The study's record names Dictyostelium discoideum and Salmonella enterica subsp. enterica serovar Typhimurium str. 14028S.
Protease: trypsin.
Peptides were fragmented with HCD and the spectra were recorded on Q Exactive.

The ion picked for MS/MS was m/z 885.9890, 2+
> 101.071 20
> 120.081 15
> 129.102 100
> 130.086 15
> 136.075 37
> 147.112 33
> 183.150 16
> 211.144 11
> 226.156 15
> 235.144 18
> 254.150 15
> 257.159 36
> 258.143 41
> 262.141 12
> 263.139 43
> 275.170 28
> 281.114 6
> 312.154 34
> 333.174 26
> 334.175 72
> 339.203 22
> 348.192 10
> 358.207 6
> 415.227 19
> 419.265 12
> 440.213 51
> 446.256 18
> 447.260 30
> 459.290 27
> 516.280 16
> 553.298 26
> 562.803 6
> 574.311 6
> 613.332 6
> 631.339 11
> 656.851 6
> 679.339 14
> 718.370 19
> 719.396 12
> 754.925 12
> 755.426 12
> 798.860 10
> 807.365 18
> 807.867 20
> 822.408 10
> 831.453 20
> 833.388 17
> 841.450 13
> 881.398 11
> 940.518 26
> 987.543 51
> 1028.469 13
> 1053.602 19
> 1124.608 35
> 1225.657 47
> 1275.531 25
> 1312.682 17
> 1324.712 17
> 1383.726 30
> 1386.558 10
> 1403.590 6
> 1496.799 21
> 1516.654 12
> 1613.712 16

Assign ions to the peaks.
147.112,y1
275.170,y2
459.290,y4
574.311,y5
631.339,y6
718.370,y7
831.453,y8
987.543,y10
1124.608,y11
562.803,y11++
1225.657,y12
613.332,y12++
1324.712,y13
719.396,y14++
754.925,y15++
263.139,b2
334.175,b3
447.260,b4
841.450,b8
940.518,b9
1053.602,b10
1312.682,b13
656.851,b13++
1383.726,b14
1496.799,b15
129.102,y1-H2O
130.086,y1-NH3
257.159,y2-H2O
258.143,y2-NH3
235.144,a2
419.265,a4
348.192,internal YAL
101.071,imm Q
136.075,imm Y
755.426,y15++ isotope

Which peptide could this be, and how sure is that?
VYALVTHGVLSGDAIQK
How sure: 99%